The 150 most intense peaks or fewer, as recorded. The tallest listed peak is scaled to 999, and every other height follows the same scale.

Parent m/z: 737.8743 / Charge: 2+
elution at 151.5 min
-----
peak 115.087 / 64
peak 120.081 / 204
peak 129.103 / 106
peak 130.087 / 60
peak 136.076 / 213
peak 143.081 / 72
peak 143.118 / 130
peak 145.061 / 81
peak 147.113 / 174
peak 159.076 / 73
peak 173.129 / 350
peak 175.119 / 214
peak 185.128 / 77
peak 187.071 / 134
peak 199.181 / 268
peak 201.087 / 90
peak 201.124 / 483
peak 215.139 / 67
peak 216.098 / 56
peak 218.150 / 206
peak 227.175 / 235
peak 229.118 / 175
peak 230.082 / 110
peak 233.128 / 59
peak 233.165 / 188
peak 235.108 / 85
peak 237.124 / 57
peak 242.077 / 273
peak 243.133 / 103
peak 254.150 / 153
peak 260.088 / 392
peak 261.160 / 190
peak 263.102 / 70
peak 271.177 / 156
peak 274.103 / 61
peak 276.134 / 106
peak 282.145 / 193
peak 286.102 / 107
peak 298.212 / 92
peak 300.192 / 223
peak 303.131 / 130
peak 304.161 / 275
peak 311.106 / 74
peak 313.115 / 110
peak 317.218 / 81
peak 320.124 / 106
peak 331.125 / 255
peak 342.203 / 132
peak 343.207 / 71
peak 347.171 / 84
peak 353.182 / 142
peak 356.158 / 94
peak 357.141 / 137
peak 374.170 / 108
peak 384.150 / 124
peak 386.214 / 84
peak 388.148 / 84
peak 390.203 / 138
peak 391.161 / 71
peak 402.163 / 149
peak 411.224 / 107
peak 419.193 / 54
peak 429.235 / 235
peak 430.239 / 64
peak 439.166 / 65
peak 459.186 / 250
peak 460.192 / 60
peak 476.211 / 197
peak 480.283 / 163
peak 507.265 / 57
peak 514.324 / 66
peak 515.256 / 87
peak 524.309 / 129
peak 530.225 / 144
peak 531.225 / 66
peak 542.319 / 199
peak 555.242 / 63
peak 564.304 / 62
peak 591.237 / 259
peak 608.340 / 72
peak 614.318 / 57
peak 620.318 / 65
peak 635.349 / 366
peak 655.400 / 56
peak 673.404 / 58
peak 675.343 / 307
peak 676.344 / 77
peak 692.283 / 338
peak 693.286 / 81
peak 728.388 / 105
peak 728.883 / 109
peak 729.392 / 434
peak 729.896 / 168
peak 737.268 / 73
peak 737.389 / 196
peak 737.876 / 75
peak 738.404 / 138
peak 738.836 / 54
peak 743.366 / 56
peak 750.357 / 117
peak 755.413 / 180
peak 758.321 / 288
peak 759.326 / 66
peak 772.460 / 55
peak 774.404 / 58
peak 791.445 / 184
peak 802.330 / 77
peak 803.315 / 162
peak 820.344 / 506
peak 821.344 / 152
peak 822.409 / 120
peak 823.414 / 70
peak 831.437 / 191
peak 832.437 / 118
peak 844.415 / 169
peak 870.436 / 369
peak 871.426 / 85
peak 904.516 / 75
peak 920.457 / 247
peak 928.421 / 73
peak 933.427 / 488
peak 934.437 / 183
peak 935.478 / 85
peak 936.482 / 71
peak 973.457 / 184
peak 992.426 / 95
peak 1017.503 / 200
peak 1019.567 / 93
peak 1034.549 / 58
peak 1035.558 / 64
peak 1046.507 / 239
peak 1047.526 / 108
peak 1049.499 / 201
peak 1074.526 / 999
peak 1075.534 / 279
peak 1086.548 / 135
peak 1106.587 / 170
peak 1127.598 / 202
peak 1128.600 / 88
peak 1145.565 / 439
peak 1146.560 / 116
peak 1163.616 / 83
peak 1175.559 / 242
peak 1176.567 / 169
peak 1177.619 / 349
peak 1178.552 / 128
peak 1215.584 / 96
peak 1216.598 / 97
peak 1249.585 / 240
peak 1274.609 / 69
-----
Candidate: SLVELIQTN[Deamidated]GDER
Match confidence: secure, 99%
PTMs: deamidation on N9 | Calculated mass: 1473.7311 Da | Precursor mass error: +2.0 ppm | Intensity explained: 27% | Backbone bonds with an ion: 11 of 12 | Stretches of unproven order: S1-L2
Peak annotations: 175.119 is y(1) | 304.161 is y(2) | 419.193 is y(3) | 476.211 is y(4) | 591.237 is y(5) | 692.283 is y(6) | 820.344 is y(7) | 933.427 is y(8) | 1046.507 is y(9) | 1175.559 is y(10) | 201.124 is b(2) | 300.192 is b(3) | 429.235 is b(4) | 542.319 is b(5) | 655.400 is b(6) | 402.163 is y(3)-NH3 | 459.186 is y(4)-NH3 | 802.330 is y(7)-H2O | 803.315 is y(7)-NH3 | 411.224 is b(4)-H2O | 524.309 is b(5)-H2O | 173.129 is a(2) | 514.324 is a(5) | 737.876 is parent(2+) | 274.103 is int TN[Deamidated]G | 342.203 is int LVE | 430.239 is b(4) M+1 | 460.192 is y(4)-NH3 M+1 | 693.286 is y(6) M+1 | 821.344 is y(7) M+1 | 934.437 is y(8) M+1 | 1176.567 is y(10) M+1

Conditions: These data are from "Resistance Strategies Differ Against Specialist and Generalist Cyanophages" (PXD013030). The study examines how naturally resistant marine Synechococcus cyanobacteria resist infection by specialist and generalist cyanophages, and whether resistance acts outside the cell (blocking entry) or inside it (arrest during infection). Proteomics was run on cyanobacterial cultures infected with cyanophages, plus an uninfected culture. Protease used: trypsin. Recorded with HCD fragmentation (instrument: Q Exactive).